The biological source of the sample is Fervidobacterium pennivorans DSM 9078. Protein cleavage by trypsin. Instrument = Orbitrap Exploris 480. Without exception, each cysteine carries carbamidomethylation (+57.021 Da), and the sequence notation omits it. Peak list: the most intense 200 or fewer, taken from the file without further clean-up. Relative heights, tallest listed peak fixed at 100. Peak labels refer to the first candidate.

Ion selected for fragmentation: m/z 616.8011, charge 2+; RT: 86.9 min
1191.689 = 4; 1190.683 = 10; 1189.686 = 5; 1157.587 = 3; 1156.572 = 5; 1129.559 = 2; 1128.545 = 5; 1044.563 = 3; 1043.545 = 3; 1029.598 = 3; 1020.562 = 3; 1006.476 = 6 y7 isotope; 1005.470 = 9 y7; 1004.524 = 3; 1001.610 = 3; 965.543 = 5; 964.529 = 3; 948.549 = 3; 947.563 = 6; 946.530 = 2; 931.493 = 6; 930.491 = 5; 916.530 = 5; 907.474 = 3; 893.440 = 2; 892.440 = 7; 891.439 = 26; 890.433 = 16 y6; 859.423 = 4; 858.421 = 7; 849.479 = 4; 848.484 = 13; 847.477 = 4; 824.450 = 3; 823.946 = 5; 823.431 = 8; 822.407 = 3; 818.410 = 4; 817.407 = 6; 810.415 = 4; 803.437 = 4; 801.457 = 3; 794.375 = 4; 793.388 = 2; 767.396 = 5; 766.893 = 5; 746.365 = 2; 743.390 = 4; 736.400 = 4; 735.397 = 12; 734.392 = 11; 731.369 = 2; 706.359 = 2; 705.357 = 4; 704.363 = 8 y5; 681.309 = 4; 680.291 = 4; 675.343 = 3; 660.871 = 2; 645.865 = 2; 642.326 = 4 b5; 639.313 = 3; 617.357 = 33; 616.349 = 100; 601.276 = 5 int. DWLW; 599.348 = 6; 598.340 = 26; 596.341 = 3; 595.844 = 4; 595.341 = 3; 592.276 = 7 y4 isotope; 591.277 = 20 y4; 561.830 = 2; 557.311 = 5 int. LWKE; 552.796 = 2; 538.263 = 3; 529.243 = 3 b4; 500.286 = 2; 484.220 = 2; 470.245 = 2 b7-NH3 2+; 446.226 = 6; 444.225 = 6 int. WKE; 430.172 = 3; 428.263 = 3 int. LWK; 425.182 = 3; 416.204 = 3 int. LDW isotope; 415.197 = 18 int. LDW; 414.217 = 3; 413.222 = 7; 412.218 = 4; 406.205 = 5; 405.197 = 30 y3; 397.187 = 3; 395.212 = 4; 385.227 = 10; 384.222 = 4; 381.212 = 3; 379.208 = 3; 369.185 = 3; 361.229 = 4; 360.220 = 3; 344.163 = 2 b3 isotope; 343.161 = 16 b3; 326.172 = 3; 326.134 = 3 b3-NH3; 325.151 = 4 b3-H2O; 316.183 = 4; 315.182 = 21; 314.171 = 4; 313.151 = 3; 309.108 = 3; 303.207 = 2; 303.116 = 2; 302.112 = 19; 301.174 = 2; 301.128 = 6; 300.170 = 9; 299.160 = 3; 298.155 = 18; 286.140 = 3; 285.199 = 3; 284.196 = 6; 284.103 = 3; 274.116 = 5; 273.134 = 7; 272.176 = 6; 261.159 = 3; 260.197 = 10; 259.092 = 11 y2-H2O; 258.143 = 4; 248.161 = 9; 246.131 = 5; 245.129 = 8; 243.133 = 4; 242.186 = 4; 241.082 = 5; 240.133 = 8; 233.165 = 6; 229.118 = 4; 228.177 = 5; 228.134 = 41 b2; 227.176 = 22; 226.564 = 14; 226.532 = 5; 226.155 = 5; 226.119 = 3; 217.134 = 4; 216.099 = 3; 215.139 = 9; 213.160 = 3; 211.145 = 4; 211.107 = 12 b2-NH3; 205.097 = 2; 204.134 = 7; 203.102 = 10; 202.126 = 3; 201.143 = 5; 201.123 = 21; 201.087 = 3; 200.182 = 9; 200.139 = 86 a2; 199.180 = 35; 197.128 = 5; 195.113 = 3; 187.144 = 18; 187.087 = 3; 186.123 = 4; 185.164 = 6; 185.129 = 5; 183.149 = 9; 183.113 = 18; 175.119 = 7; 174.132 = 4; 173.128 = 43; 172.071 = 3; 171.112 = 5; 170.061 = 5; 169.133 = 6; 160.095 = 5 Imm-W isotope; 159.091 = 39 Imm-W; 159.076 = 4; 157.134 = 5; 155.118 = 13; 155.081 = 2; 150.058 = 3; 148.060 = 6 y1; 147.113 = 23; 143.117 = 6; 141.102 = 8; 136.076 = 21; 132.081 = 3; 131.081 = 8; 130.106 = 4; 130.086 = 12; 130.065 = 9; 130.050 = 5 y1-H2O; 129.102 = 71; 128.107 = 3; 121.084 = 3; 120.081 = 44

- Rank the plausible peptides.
  NLDWLWKEE
Probability correct: 99%